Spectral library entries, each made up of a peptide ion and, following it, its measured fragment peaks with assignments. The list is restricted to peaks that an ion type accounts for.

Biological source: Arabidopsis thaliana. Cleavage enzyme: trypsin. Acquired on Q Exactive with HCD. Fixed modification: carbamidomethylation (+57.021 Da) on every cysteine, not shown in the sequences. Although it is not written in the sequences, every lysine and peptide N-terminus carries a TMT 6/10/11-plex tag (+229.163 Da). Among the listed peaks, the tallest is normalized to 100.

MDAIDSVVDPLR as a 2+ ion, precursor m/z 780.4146
158.092 3 y1-NH3+
175.118 42 y1+
183.149 8 int PL-CO
211.144 7 int PL
230.169 38 cleaved tag
271.175 6 y2-NH3+
333.215 4 a1+
361.211 5 b1+
367.244 4 y3-H2O+
368.227 13 y3-NH3+
385.254 100 y3+
476.235 21 b2+
483.253 3 y4-NH3+
547.272 12 b3+
632.360 3 a4+
660.354 8 b4+
661.367 5 b4+ 13C
775.382 19 b5+
785.451 9 y7+
844.407 2 b6-H2O+
862.416 7 b6+
863.425 7 b6+ 13C
1060.561 2 b8+
1084.594 3 y10+
1175.579 8 b9+
How sure: almost certain